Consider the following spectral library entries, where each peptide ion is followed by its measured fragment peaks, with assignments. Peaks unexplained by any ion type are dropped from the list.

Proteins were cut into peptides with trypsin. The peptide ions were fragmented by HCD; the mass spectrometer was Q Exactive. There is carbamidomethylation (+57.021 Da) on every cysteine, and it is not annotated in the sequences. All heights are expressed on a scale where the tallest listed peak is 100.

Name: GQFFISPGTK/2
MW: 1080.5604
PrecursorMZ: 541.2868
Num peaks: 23
84.045 10 Imm-Q-NH3
84.081 5 Imm-K-NH3
86.097 40 Imm-L/I
101.071 5 Imm-Q
120.081 50 Imm-F
129.102 8 y1-H2O
147.113 5 y1
158.092 6 a2
169.061 51 b2-NH3
185.092 5 internal-SP
186.087 100 b2
201.124 6 internal-IS
267.149 14 internal-FF-CO
295.143 8 internal-FF
305.183 5 y3
316.128 6 b3-NH3
333.155 21 b3
402.234 59 y4
471.258 5 y5-H2O
489.267 44 y5
602.350 39 y6
749.419 44 y7
896.486 50 y8
Match confidence: 99%

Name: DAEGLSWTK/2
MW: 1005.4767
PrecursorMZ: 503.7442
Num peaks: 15
74.061 8 Imm-T
84.045 12 Imm-E-H2O
84.081 23 Imm-K-NH3
86.097 100 Imm-L/I
102.055 13 Imm-E
129.102 28 y1-H2O
130.086 9 y1-NH3
147.113 27 y1
159.076 48 a2
187.071 31 b2
248.161 10 y2
258.146 8 internal-GLS
521.271 15 y4
691.380 27 y6
820.420 13 y7
Match confidence: 99%

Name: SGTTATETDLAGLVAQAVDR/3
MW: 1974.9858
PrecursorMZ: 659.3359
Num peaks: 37
143.117 13 internal-GL-CO
171.113 11 internal-GL
175.119 35 y1
200.102 14 internal-AQ
242.149 39 internal-LAG
246.108 6 b3
270.180 6 internal-GLV
273.118 6 y2-NH3
285.653 10 y5-H2O++
290.146 15 y2
299.171 7 internal-VAQ
329.144 10 b4-H2O
355.233 6 internal-LAGL
389.213 27 y3
400.181 12 b5-H2O
418.191 8 b5
460.250 58 y4
501.229 6 b6-H2O
570.299 7 y5-H2O
571.287 16 y5-NH3
588.309 72 y5
630.274 7 b7-H2O
741.383 6 y7-NH3
758.414 100 y7
846.344 13 b9-H2O
864.355 20 b9
871.503 16 y8
928.519 51 y9
959.429 13 b10-H2O
977.443 11 b10
999.561 20 y10
1030.464 7 b11-H2O
1048.476 6 b11
1087.487 38 b12-H2O
1105.497 44 b12
1200.571 14 b13-H2O
1218.577 14 b13
Match confidence: 99%

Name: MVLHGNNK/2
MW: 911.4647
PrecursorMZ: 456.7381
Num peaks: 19
72.082 30 Imm-V
84.081 49 Imm-K-NH3
86.097 80 Imm-L/I
104.053 35 Imm-M
110.072 54 Imm-H
129.102 68 y1-H2O
130.086 14 y1-NH3
147.113 23 y1
195.088 19 internal-HG
203.121 100 a2
231.116 44 b2
251.150 13 internal-LH
261.156 18 y2
285.142 30 y5++
341.685 31 y6++
391.220 10 y7++
432.220 38 y4
569.277 32 y5
682.362 28 y6
Match confidence: 99%

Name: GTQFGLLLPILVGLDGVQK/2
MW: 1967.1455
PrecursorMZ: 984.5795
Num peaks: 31
141.066 4 b2-H2O
269.124 8 b3-H2O
275.171 2 y2
284.196 2 internal-GLL
287.134 7 b3
318.180 4 internal-FGL
324.227 2 internal-LLP
431.262 14 y4
434.202 4 b4
473.214 2 b5-H2O
491.221 3 b5
546.286 6 y5
576.314 3 a6
586.297 12 b6-H2O
604.308 9 b6
659.372 3 y6
699.382 19 b7-H2O
716.392 18 y7
802.479 4 a8
812.465 16 b8-H2O
815.461 8 y8
830.476 10 b8
928.547 7 y9
1041.631 2 y10
1120.675 2 y11-H2O
1138.681 100 y11
1251.766 31 y12
1364.852 20 y13
1477.936 4 y14
1534.952 9 y15
1682.026 3 y16
Match confidence: 99%